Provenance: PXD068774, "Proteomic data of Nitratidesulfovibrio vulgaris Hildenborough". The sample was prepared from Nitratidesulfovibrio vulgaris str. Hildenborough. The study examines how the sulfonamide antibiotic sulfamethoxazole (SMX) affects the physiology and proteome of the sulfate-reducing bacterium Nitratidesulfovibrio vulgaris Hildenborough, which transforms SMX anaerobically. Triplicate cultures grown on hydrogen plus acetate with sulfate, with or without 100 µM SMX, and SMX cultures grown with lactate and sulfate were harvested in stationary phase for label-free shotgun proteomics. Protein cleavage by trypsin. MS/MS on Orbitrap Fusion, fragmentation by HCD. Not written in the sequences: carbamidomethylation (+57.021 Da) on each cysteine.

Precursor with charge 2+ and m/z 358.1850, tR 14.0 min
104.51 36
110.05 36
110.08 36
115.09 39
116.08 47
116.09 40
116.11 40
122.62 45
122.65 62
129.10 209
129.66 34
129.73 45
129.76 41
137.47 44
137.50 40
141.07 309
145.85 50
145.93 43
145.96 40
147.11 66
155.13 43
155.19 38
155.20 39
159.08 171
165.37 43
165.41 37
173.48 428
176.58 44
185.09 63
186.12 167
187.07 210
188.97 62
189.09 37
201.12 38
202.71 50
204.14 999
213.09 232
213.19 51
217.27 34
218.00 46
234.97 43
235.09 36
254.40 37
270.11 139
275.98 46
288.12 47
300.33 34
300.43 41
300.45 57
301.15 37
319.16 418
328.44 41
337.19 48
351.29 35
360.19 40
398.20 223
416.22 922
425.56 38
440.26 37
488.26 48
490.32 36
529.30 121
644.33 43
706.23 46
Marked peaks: [(204.14, "y2"), (416.22, "y4"), (319.16, "y3"), (213.09, "int(PD)"), (398.20, "y4-H2O"), (187.07, "b2"), (129.10, "y1-H2O"), (159.08, "a2"), (186.12, "y2-H2O"), (270.11, "int(PDG)"), (529.30, "y5"), (147.11, "y1"), (185.09, "int(PD-CO)"), (644.33, "y6"), (301.15, "y3-H2O")]
Leading candidate: ADIPDGK
Est. probability: 99%
Mods: none
Chemical formula: C30H50N8O12
Precursor mass error: +0.9 ppm
Bond coverage: 6 of 6
Precursor neutral mass: 714.355 Da
Residues the ladder does not order: none